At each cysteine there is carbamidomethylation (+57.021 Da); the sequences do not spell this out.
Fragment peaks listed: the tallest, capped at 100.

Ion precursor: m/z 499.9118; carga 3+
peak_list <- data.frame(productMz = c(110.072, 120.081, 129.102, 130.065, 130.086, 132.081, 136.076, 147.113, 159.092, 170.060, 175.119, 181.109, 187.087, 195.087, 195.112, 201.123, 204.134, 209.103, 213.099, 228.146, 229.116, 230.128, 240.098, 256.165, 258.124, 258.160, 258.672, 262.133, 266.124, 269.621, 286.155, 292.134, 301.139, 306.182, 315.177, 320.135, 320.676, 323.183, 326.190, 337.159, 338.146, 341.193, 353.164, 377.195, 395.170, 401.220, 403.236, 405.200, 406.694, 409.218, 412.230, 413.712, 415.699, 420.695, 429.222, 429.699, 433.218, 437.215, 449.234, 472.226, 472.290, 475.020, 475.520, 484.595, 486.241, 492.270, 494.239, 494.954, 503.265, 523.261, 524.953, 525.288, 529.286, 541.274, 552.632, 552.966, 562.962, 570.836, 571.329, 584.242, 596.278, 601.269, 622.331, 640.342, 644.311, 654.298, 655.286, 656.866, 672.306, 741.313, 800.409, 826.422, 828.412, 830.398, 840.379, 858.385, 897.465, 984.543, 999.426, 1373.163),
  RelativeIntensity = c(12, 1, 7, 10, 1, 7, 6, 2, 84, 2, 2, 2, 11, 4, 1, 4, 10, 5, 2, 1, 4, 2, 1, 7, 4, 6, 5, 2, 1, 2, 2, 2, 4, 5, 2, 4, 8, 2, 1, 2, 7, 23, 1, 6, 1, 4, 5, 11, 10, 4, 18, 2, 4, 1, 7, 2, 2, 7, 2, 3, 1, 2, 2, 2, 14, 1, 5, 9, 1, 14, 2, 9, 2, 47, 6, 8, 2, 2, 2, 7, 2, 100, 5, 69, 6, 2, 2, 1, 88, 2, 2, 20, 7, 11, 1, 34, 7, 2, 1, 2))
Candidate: RASNGDAWVEAHGK (0.99)
Theoretical neutral mass: 1496.7120 Da
Protein: Stress-70 protein, mitochondrial (HSPA9, P38646)
Position in protein: 146-159
Taxon: Homo sapiens
Residues the ladder does not order: R1-A2
Marked peaks: immonium H at 110.072; y1-H2O at 129.102; y1-NH3 at 130.086; y1 at 147.113; immonium W at 159.092; int. AH-CO at 181.109; int. HG at 195.087; int. VE-CO at 201.123; y2 at 204.134; int. AH at 209.103; b2 at 228.146; int. VE at 229.116; int. AW-CO at 230.128; int. AW at 258.124; int. WV-CO at 258.160; y5-H2O 2+ at 262.133; int. AHG at 266.124; int. WV at 286.155; b6-H2O 2+ at 292.134; b6 2+ at 301.139; b3 at 315.177; int. EAH-H2O at 320.135; y6 2+ at 320.676; y3-H2O at 323.183; int. EAH at 338.146; y3 at 341.193; int. EAHG at 395.170; y7-NH3 2+ at 405.200; y4 at 412.230; y7 2+ at 413.712; b8-H2O 2+ at 420.695; b4 at 429.222; b8 2+ at 429.699; int. VEAH at 437.215; y8 2+ at 449.234; b5 at 486.241; precursor-NH3 3+ at 494.239; y5-H2O at 523.261; y5 at 541.274; b6-NH3 at 584.242; b6 at 601.269; y6-H2O at 622.331; y6 at 640.342; a7 at 644.311; b7-H2O at 654.298; b7-NH3 at 655.286; b7 at 672.306; y7 at 826.422; b8-H2O at 840.379; b8 at 858.385; y8 at 897.465

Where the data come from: The sample is from Homo sapiens. Ions fragmented via HCD.